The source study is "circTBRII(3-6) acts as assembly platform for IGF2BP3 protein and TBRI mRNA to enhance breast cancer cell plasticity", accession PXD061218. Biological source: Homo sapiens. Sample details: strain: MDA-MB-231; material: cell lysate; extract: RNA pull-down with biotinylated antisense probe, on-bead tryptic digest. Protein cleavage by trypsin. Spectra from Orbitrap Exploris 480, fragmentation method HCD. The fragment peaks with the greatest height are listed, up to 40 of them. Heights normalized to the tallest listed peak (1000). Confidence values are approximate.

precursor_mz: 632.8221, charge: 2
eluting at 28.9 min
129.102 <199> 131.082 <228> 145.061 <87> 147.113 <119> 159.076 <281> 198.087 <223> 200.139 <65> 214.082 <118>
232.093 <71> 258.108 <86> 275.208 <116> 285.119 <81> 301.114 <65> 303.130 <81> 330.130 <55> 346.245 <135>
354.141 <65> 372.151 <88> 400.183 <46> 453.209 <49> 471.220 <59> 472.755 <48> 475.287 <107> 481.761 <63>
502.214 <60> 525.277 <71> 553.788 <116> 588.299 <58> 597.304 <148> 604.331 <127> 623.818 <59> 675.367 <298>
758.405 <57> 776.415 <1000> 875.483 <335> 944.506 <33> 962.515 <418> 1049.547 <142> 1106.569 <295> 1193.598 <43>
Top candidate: ASGSSVTAEEAKK (very high, 99%)
Intensity explained: 94% | Cleavages seen: 12 of 12 | Protein match: X-ray repair cross-complementing protein 5 (XRCC5, P13010) | Residues: 691-703 | Species: Homo sapiens | Observed mass: 1263.630 Da | Residues the ladder does not order: none
Fragment ions: 129.102 y1-H2O; 131.082 a2; 145.061 SG internal; 147.113 y1; 159.076 b2; 198.087 b3-H2O; 200.139 AK internal; 214.082 SGS-H2O internal; 232.093 SGS internal; 275.208 y2; 285.119 b4-H2O; 303.130 b4; 330.130 AEE internal; 346.245 y3; 372.151 b5-H2O; 471.220 b6-H2O; 472.755 y9-H2O++; 475.287 y4; 481.761 y9++; 525.277 y10++; 553.788 y11++; 588.299 y12-H2O++; 597.304 y12++; 604.331 y5; 623.818 precursor-H2O++; 675.367 y6; 758.405 y7-H2O; 776.415 y7; 875.483 y8; 944.506 y9-H2O; 962.515 y9; 1049.547 y10; 1106.569 y11; 1193.598 y12